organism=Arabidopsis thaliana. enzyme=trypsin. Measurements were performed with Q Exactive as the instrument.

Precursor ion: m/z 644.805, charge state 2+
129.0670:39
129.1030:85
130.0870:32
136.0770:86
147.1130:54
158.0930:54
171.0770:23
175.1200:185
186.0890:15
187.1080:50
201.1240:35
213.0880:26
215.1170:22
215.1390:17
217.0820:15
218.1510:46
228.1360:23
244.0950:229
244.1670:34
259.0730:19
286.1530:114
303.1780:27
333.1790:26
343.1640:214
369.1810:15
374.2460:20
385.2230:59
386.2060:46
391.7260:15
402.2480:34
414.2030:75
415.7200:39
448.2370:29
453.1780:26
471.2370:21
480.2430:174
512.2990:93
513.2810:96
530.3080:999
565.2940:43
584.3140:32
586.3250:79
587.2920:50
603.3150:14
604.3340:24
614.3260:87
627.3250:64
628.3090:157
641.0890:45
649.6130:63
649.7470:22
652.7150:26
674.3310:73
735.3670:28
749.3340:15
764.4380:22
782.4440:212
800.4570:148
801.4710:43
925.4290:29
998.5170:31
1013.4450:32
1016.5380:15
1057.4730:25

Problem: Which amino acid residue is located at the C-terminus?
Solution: Arginine, symbol R.

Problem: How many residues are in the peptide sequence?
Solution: It contains 10 residues.

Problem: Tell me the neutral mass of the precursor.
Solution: Neutral mass: 1287.595 Da; formula: (m/z − 1.00728) × 2.

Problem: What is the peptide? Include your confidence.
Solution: DVDERPELC[+57.0215]R
Estimated confidence: almost certain, 99%

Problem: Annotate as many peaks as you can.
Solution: [(158.0930, "y1-NH3+"), (175.1200, "y1+"), (187.1080, "a2+"), (415.7200, "y6++"), (448.2370, "y3+"), (471.2370, "y7-H2O++"), (480.2430, "y7++"), (587.2920, "y9++"), (674.3310, "y5+"), (1057.4730, "y8-NH3+")]

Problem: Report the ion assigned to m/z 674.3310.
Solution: m/z 674.3310 is assigned as y5+, that is, the last 5 residues (PELCR), charge 1+.

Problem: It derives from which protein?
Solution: Protein transport protein SEC24 C (SEC24C, Q9M081), residues 477 to 486; number of other genes with the same peptide: 3.

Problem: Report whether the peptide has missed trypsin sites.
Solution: None present.